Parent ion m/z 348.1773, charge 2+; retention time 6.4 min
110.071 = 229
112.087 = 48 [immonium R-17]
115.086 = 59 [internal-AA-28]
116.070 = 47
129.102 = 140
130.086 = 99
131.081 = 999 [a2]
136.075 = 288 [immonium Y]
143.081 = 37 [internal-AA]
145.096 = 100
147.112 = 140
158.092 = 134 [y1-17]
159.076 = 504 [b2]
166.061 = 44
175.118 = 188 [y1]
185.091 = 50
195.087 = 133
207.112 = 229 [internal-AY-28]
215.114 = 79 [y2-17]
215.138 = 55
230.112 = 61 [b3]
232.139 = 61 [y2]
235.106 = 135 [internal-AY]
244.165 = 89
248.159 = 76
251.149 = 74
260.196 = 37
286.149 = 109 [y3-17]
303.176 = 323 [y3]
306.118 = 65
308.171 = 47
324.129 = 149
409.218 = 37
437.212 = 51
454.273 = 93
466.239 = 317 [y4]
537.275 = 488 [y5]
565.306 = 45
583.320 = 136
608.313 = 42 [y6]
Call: SAAYAGR
ID confidence: 0.99
Mods: none | Molecular formula: C29H46N10O10 | Calculated mass: 694.3398 Da | Precursor mass error: +0.3 ppm | Share of listed intensity explained: 68% | Observed mass: 694.340 Da | Order not fixed by the main ion series: none

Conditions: Protease for the digest: trypsin. Instrument used: Q Exactive. Fragmentation used: HCD.